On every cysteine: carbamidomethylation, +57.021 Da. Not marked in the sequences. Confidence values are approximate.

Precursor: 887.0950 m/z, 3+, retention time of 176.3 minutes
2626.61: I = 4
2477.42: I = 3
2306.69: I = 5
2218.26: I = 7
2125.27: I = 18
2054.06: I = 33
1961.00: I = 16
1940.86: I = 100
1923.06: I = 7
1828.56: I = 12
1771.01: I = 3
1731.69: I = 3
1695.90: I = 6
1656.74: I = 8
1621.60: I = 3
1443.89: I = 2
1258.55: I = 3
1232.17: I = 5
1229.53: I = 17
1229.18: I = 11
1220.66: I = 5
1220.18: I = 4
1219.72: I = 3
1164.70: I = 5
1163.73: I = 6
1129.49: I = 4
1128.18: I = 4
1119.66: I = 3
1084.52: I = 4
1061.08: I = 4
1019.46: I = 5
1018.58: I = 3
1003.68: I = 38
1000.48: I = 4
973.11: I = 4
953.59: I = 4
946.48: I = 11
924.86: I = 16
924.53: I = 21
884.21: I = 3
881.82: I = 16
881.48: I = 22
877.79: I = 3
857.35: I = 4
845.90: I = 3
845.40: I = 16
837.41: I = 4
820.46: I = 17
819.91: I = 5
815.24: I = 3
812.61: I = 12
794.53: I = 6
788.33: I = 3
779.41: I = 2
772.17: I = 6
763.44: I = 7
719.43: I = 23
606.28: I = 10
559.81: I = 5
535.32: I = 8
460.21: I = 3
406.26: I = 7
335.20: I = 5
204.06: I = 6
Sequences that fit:
* EIAQVGTISANNDETIGNIIAEAMGK [very strong]
Mass error: -20.2 ppm | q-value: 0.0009 | Source protein: Chaperonin GroEL (groL, A0A975BVW0) | Location: 142-167 | Species: Desulfonema magnum | Order taken from the database: E1-Q4, V5-T7, S9-A10, N12-I16, N18-I19, G25-K26
What each peak is: 204.06 y2, 335.20 y3, 406.26 y4, 535.32 y5, 606.28 y6, 719.43 y7, 763.44 b15-H2O++, 779.41 y15-H2O++, 788.33 y15++, 794.53 b8-H2O, 812.61 b8, 819.91 b16-H2O++, 845.40 y16++, 857.35 b17++, 924.53 y18++, 946.48 y9, 953.59 b10-NH3, 1003.68 y10, 1018.58 b20-H2O++, 1084.52 b11, 1219.72 b24-H2O++, 1443.89 y14-H2O, 1656.74 b16, 1695.90 b17-H2O, 1923.06 b19-H2O, 1940.86 b19, 1961.00 y19, 2054.06 b20, 2125.27 b21, 2218.26 y22

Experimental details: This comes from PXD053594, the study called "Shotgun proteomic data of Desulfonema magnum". Species sampled: Desulfonema magnum str. Montpellier. Recorded for this sample: material: cells; medium: 4-hydroxybenzoate; extract: whole-cell lysate, in-solution tryptic digest (shotgun). The peptides result from digestion with trypsin. MS used: Bruker Daltonics amaZon series. Expect fragment mass errors of up to 0.5 m/z.